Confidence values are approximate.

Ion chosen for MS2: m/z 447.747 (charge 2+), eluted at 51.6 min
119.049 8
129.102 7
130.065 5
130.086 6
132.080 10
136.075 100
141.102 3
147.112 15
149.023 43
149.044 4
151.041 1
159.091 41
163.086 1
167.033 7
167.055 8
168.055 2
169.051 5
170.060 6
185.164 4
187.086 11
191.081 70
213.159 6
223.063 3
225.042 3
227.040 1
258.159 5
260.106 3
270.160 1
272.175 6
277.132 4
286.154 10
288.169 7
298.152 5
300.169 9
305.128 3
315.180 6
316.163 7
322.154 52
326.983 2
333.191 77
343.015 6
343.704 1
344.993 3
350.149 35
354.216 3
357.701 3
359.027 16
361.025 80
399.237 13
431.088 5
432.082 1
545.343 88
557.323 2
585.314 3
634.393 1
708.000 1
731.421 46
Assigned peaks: imm Y 136.075 | y4+ 545.343 | y2+ 333.191 | a2+ 322.154 | y5+ 731.421 | imm W 159.091 | b2+ 350.149 | y1+ 147.112 | int(WVL) 399.237 | int(WV) 286.154 | int(LW) 300.169 | y2-NH3+ 316.163 | y1-H2O+ 129.102 | y1-NH3+ 130.086 | int(LW-CO) 272.175 | y2-H2O+ 315.180 | int(VL) 213.159 | int(WV-CO) 258.159 | int(VL-CO) 185.164 | y5-NH3++ 357.701 | int(WVLW) 585.314
Top hit: YWVLWK
Assignment confidence: highly likely
Modifications: none
Molecular formula: C48H63N9O8
Theoretical neutral mass: 893.4800 Da
Backbone bonds with an ion: 4 of 5
Protein's organism: Homo sapiens
Precursor neutral mass: 893.479 Da
Order not fixed by the main ion series: V3-L4

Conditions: The sample was prepared from Homo sapiens. enzyme=trypsin. Fragmentation | HCD.